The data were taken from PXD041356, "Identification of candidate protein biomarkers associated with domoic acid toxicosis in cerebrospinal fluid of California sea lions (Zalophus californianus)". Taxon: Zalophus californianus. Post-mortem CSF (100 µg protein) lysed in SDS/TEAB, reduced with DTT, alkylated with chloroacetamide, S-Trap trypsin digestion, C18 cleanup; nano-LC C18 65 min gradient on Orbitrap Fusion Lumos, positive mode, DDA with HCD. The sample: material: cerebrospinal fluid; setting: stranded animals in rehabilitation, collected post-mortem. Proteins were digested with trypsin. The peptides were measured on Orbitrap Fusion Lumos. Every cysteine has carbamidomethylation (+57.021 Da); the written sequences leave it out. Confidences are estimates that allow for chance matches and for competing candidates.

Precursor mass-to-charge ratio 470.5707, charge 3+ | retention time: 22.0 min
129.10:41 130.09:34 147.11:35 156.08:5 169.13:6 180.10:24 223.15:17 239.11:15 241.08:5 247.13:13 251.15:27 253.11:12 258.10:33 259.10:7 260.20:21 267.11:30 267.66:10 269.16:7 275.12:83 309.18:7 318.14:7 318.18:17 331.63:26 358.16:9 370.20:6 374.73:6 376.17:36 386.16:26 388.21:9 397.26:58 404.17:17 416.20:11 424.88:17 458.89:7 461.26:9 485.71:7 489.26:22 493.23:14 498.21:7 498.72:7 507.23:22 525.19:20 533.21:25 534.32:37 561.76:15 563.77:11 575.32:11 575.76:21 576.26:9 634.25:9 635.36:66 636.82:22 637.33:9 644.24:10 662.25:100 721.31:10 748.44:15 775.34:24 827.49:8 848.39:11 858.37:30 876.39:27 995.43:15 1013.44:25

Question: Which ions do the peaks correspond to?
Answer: y1 = 147.11; y2 = 260.20; y3 = 397.26; y4 = 534.32; y4++ = 267.66; y5 = 635.36; y5++ = 318.18; y6 = 748.44; y6++ = 374.73; y10++ = 636.82; y10+++ = 424.88; b2 = 275.12; b3 = 404.17; b4 = 533.21; b4++ = 267.11; b5 = 662.25; b5++ = 331.63; b6 = 775.34; b7 = 876.39; b8 = 1013.44; b8++ = 507.23; b9++ = 575.76; y1-H2O = 129.10; y1-NH3 = 130.09; y5-H2O++ = 309.18; b3-H2O = 386.16; b5-H2O = 644.24; b7-H2O = 858.37; b8-H2O = 995.43; b8-H2O++ = 498.21; a2 = 247.13; a3 = 376.17; a5 = 634.25; a7 = 848.39; int(HI-CO) = 223.15; int(TH) = 239.11; int(HI) = 251.15; int(HHI) = 388.21; int(ITHH) = 489.26; int(HEEE) = 525.19

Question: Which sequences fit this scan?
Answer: HHEEEITHHIK
Confidence: 0.99